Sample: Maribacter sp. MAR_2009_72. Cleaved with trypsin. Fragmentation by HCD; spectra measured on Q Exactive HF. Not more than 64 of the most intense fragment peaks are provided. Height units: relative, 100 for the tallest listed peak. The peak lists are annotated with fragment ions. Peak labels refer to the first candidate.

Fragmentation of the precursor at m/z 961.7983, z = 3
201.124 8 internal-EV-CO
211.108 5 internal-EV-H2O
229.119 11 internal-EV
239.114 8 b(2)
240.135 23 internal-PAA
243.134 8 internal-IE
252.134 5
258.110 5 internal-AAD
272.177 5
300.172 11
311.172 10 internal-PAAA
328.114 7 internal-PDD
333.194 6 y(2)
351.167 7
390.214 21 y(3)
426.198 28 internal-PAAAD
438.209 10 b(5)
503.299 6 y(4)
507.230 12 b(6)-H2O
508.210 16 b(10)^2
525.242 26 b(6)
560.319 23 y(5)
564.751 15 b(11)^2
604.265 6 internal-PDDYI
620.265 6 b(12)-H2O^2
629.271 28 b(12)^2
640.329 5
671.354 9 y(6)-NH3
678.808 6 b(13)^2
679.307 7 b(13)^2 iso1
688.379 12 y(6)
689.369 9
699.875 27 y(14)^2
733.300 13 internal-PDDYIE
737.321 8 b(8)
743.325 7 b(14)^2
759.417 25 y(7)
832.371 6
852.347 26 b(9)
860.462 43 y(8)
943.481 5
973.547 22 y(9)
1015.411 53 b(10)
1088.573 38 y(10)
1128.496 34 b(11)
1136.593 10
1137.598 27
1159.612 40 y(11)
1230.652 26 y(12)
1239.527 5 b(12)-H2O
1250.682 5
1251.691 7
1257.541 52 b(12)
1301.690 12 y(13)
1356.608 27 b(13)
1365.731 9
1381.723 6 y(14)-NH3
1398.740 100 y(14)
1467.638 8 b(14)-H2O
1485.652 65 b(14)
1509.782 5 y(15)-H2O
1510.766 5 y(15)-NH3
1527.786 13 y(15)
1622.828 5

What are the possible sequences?
THGAASPDDYIEVEPAAADITAQGLGWK
Probability correct: 0.99

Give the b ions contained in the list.
b2, b5, b6, b8, b9, b10, b11, b12, b13 and b14.